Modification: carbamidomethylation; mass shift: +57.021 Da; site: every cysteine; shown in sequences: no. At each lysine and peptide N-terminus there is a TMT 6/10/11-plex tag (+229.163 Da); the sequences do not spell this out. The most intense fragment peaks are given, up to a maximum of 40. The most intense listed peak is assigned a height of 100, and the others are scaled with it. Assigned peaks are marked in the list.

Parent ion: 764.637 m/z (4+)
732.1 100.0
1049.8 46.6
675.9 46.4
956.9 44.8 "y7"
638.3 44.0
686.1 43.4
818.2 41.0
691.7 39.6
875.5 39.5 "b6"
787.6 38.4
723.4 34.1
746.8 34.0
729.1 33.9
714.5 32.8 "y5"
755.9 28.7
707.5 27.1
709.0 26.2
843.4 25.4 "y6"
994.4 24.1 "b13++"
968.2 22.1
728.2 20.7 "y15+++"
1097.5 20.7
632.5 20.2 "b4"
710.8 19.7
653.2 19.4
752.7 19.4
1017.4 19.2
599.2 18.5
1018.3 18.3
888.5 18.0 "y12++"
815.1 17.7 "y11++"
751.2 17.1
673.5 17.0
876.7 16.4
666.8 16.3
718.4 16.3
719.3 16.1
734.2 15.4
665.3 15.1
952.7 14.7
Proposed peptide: VMTAQDFEEFSKDILEELHCR (99%)
PTMs: only the fixed ones; Intensity explained: 22%; Bond coverage: 8 of 20; Source protein: SAGA complex subunit ADA2 (ADA2, Q02336); Protein positions: 257-277; Taxon: Saccharomyces cerevisiae; Observed mass: 3054.519 Da; Order not fixed by the main ion series: V1-A4, Q5-D6, F7-E9, S11-D13, E17-R21

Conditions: The sample originates from Saccharomyces cerevisiae. Conditions of this sample: run type: fraction series; method: TMT 2-plex, multinotch SPS-MS3, Orbitrap Fusion; fraction: super-fraction 6. MS2 resolution: low (0.5 m/z tolerance).